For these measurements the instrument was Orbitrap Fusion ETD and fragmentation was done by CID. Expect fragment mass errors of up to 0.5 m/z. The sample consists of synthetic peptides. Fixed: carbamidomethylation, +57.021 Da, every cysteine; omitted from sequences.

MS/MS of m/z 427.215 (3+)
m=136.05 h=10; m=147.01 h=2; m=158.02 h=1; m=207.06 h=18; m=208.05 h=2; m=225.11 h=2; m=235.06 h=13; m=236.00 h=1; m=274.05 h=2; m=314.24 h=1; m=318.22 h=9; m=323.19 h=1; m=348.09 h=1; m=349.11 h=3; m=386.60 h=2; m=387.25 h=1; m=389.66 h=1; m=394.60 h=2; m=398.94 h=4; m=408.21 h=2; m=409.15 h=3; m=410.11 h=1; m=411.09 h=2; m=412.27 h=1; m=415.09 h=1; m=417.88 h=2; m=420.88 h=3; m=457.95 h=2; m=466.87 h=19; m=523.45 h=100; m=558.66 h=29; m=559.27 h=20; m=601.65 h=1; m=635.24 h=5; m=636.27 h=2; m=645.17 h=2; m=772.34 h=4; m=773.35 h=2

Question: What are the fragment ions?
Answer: {"136.05": "immonium Y", "207.06": "a2", "235.06": "b2", "318.22": "y5++", "349.11": "y8+++", "386.60": "y6++", "466.87": "y7++", "523.45": "y8++", "558.66": "y9++", "635.24": "y5", "636.27": "y5 iso1", "645.17": "b5", "772.34": "y6", "773.35": "y6 iso1"}

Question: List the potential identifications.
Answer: YAICHPLMFK
Confidence in the match: 0.99
Other possibilities: nothing close

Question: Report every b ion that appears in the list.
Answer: b2 and b5.

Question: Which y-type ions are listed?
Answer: y5, y6, y7, y8 and y9.